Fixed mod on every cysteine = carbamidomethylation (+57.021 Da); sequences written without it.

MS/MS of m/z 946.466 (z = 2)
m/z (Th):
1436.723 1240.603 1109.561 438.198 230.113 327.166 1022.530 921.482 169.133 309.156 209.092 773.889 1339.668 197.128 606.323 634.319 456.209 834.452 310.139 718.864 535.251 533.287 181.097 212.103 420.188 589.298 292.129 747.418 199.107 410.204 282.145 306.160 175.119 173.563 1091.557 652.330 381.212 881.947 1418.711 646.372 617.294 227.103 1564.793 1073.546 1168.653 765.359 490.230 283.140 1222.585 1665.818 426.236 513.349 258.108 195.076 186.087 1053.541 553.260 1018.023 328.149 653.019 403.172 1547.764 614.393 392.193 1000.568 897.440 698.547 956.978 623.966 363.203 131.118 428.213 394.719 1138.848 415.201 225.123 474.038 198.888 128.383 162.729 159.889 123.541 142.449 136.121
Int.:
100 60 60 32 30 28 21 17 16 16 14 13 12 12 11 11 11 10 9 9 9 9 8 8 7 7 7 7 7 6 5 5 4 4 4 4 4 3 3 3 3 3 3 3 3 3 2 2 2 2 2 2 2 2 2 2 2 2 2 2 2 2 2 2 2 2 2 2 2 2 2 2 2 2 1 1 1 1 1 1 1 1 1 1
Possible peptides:
1) EPTQPVMSTSSTILNMR (0.99)
PTMs: none
Chemical formula: C78H134N22O28S2
Matched intensity: 83%
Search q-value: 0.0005
Measured neutral mass: 1890.917 Da
Residues whose order the peaks leave open: L14-N15
What each peak is: 169.133 internal PV-CO; 175.119 y1; 197.128 internal PV; 199.107 a2; 209.092 b2-H2O; 212.103 internal TQ-H2O; 227.103 b2; 230.113 internal TQ; 306.160 y2; 309.156 internal PTQ-H2O; 310.139 b3-H2O; 327.166 internal PTQ; 328.149 b3; 403.172 y3-NH3; 415.201 internal PVMS; 426.236 internal TQPV; 428.213 a4; 438.198 b4-H2O; 456.209 b4; 533.287 y4; 535.251 b5-H2O; 553.260 b5; 634.319 b6-H2O; 646.372 y5; 652.330 b6; 718.864 y13^2; 747.418 y6; 765.359 b7-H2O; 773.889 y14-H2O^2; 834.452 y7; 881.947 y16^2; 921.482 y8; 1022.530 y9; 1091.557 y10-H2O; 1109.561 y10; 1222.585 y11-H2O; 1240.603 y11; 1339.668 y12; 1418.711 y13-H2O; 1436.723 y13; 1547.764 y14-NH3; 1564.793 y14; 1665.818 y15

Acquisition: The proteins had been digested by trypsin. Spectra were acquired on Orbitrap Fusion.